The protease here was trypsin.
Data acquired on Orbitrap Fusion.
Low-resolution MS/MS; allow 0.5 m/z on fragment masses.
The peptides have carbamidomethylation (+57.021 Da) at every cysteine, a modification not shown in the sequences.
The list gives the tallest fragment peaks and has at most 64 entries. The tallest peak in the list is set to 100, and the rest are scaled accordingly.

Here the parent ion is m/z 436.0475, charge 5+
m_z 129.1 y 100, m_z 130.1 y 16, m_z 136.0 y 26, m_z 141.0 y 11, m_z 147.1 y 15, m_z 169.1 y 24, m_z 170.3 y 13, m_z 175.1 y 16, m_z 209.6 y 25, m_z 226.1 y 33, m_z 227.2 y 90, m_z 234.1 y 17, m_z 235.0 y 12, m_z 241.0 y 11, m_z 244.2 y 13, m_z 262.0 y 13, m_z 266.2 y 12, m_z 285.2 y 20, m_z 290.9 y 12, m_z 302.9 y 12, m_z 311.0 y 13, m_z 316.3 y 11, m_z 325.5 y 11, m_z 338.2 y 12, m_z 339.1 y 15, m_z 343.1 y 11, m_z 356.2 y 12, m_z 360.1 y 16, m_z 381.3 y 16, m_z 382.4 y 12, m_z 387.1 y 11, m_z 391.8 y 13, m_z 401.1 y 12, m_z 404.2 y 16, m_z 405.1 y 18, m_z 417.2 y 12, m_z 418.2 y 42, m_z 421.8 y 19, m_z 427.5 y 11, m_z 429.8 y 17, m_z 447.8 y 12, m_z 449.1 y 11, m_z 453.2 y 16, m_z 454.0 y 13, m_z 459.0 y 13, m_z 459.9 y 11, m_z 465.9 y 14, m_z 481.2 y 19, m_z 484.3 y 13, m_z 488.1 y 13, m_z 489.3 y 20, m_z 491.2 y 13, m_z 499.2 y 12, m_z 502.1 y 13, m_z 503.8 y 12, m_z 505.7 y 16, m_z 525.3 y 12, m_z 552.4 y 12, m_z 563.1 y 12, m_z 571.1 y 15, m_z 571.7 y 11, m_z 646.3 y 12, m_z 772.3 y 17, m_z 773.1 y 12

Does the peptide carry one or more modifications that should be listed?
Nope.

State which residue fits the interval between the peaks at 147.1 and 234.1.
The two peaks differ by 87.0; this matches serine (S), residue mass 87.0.

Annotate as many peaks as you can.
147.1,y1
234.1,y2
418.2,y4
489.3,y5
772.3,y8
499.2,y10++
285.2,b2
404.2,b8++
129.1,a1 or y1-H2O

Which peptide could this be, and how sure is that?
RKPVPAASEDKPKPSVAPSSK (prob. 99%)

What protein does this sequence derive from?
Histone acetyltransferase (chm, Q9NHW0, Drosophila melanogaster), residues 66 to 86 (other genes whose proteins hold it: 13).

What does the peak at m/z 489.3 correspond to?
It is y5 at m/z 489.3: the last 5 residues (APSSK), charge 1+.